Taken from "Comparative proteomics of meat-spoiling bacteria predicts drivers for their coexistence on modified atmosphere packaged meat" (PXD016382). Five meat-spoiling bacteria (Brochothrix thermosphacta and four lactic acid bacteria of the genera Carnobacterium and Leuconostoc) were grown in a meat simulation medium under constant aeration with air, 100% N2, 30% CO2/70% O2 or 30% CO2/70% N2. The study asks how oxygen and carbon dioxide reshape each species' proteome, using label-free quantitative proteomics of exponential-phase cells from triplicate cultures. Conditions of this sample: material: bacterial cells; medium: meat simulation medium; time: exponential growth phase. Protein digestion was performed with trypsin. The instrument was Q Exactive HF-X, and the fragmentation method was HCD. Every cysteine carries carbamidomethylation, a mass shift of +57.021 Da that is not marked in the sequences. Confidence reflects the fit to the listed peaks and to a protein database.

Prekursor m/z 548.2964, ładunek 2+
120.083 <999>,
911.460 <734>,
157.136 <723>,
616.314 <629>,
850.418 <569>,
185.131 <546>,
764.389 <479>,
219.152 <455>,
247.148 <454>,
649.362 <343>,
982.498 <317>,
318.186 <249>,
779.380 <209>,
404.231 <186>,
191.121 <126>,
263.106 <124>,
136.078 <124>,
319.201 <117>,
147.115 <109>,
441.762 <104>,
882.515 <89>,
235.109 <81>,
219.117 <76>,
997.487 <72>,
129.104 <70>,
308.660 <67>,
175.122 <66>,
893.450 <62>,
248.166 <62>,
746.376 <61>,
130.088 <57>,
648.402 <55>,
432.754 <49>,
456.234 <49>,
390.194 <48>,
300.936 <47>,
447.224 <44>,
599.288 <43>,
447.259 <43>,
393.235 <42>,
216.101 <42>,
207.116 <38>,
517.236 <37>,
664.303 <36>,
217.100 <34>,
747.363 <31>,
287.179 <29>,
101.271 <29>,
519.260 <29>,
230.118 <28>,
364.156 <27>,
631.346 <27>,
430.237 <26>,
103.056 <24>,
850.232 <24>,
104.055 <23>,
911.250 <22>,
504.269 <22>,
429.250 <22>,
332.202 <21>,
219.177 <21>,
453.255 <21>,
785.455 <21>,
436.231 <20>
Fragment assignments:
immonium F: 120.083
y8: 911.460
a2: 157.136
b2: 185.131
y7: 764.389
y6: 649.362
y9: 982.498
int(AF-CO): 191.121
int(FD): 263.106
y3: 319.201
y1: 147.115
int(FD-CO): 235.109
int(AF): 219.117
y1-H2O: 129.104
y8-H2O: 893.450
y2: 248.166
y7-H2O: 746.376
y1-NH3: 130.088
y8^2: 456.234
y4: 447.259
y7-NH3: 747.363
int(TQ): 230.118
int(FDT): 364.156
y6-H2O: 631.346
y4-NH3: 430.237
y4-H2O: 429.250
b3: 332.202
Sequences that fit:
1. LAFDTTQATK (99%)
PTMs: none
Chemical formula: C48H78N12O17
Monoisotopic mass: 1094.5608 Da
Explained intensity: 57%
Bonds covered: 8 of 9
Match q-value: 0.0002
From protein: NEAT domain-containing protein (CNY62_10205, A0A291KHS3)
Species: Brochothrix thermosphacta
Order not shown by the fragments: none
Probably mixed in: VFAYPDTQR, charge 2, m/z 548.78; its peaks: y1 175.122, b2 247.148, b3 318.186, y3 404.231, y4 519.260, y5 616.314, y6 779.380, y7 850.418, y8 997.487